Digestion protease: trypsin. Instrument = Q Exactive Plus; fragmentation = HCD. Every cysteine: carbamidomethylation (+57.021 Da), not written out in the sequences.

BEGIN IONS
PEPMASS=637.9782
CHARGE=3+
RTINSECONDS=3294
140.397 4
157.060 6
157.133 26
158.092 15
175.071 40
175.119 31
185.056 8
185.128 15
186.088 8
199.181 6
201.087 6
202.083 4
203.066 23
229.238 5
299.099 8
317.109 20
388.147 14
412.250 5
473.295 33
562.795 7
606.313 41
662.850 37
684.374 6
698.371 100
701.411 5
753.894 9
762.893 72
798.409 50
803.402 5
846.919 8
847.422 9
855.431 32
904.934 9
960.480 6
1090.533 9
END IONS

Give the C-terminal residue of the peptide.
R, arginine.

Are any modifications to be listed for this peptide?
Negative.

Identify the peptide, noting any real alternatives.
DSNAEALSFFELDAARR 0.99

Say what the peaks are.
- 698.371: y(12)²⁺
- 762.893: y(13)²⁺
- 798.409: y(14)²⁺
- 606.313: y(10)²⁺
- 175.071: a(2)
- 662.850: y(11)²⁺
- 473.295: y(4)
- 855.431: y(15)²⁺
- 175.119: y(1)
- 157.133: AL-CO internal
- 203.066: b(2)
- 317.109: b(3)
- 185.128: AL internal
- 158.092: y(1)-NH3
- 388.147: b(4)
- 847.422: y(15)-NH3²⁺ iso1
- 753.894: y(13)-H2O²⁺
- 299.099: b(3)-H2O
- 185.056: b(2)-H2O
- 846.919: y(15)-NH3²⁺
- 186.088: NA internal
- 562.795: y(9)²⁺
- 684.374: y(6)-NH3
- 960.480: y(8)-NH3
- 201.087: AE internal
- 701.411: y(6)
- 202.083: SN internal

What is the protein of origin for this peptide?
Soluble lytic murein transglycosylase SdpA (sdpA, A0A0H3C7P1), residues 96 to 112.